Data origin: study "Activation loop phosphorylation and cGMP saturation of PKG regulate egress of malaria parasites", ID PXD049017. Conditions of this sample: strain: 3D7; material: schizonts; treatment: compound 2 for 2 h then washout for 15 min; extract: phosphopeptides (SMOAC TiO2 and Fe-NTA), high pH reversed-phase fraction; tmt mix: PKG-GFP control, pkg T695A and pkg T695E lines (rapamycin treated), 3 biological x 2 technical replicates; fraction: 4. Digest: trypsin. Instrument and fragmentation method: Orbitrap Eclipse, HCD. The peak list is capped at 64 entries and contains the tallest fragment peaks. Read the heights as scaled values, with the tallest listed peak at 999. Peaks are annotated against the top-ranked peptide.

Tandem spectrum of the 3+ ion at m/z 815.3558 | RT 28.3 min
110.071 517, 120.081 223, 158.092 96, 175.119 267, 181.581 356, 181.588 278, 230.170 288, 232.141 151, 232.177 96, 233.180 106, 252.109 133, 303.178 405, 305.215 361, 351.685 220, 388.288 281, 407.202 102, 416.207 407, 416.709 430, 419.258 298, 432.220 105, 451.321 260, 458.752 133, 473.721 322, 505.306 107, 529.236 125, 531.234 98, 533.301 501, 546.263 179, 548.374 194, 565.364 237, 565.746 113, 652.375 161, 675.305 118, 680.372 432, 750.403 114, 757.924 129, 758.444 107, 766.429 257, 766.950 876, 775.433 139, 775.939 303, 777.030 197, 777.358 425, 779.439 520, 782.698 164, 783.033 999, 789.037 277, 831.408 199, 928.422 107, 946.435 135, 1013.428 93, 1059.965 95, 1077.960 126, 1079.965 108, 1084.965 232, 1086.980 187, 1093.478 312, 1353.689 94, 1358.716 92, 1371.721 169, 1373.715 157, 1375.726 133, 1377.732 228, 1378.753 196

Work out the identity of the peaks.
- imm H, 110.071
- imm F, 120.081
- y(1)-NH3, 158.092
- y(1), 175.119
- y(2), 232.141
- y(3), 303.178
- intact tag, 305.215
- y(6)^2, 351.685
- y(7)-H2O^2, 407.202
- y(7)^2, 416.207
- y(7)^2 iso1, 416.709
- b(1), 419.258
- y(4), 432.220
- b(5)^2, 458.752
- y(8)^2, 473.721
- a(2), 505.306
- y(5)-NH3, 529.236
- y(9)^2, 531.234
- b(2), 533.301
- y(5), 546.263
- y(10)-H3PO4^2, 565.746
- a(3), 652.375
- b(3), 680.372
- b(4), 779.439
- precursor-H3PO4^3, 782.698
- y(7), 831.408
- y(8)-H2O, 928.422
- y(8), 946.435

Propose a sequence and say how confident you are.
#1 [+304.2071]-NNFVHNGES[+79.9663]DDERNEAGR, probability 0.99

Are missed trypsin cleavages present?
1, namely after R13.